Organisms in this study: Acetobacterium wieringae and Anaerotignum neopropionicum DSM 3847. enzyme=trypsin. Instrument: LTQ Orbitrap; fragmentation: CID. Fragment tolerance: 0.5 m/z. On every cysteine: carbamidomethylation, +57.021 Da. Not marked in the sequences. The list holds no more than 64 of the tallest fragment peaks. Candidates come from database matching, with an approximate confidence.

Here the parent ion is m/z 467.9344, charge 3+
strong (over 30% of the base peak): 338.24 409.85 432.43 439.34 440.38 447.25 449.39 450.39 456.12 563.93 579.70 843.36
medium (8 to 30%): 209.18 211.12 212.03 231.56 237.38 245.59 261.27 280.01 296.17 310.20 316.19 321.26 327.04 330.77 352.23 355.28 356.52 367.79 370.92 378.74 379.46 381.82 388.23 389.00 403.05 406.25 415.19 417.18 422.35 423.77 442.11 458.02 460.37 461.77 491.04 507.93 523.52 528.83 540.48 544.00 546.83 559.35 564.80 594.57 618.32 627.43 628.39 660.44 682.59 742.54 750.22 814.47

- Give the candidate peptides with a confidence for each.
  KAFIVTDGFLYK
ID confidence: high, 99%

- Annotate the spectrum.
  {"310.20": "y2", "330.77": "b6 2+", "388.23": "b7 2+", "422.35": "y7 2+", "460.37": "b4", "546.83": "b10 2+", "559.35": "b5", "627.43": "y5", "660.44": "b6", "742.54": "y6", "843.36": "y7"}

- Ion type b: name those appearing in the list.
  b4, b5, b6, b7 and b10.